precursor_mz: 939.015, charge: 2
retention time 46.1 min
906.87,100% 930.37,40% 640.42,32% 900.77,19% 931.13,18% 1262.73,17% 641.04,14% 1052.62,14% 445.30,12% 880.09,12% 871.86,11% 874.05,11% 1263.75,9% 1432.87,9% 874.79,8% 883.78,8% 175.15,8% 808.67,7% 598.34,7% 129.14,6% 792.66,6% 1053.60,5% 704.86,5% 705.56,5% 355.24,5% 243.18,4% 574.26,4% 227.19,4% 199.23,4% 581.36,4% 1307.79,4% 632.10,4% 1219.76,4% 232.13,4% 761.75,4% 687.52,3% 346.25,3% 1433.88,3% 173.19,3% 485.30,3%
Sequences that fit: {"ILQNEPLPERLEVNGR": 0.99}
Theoretical neutral mass: 1876.0167 Da | Intensity explained: 45% | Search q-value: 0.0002 | Protein: Double-stranded RNA-binding protein Staufen homolog 1 (STAU1, O95793) | Protein positions: 159-174 | Stretches of unproven order: P6-L7, P8-R10
Annotation: y1 at 175.15, y2 at 232.13, y3 at 346.25, y4 at 445.30, y5 at 574.26, y6 at 687.52, y11++ at 640.42, y12++ at 704.86, b2 at 227.19, b3 at 355.24, b5 at 598.34, b7 at 808.67, b12 at 1432.87, y9-NH3 at 1052.62, y11-NH3 at 1262.73, b5-NH3 at 581.36, a2 at 199.23, precursor-H2O++ at 930.37, y9-NH3 isotope at 1053.60, y11-NH3 isotope at 1263.75, b12 isotope at 1433.88

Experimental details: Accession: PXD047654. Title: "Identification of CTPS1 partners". The biological source of the sample is Homo sapiens. Conditions of this sample: strain: HEK293T; material: cells; extract: GFP-Trap immunoprecipitate, on-bead tryptic digest. Proteolysis was carried out with trypsin. Data were collected with HCD fragmentation on Orbitrap Fusion. Fragment masses are of low resolution, good to about 0.5 m/z.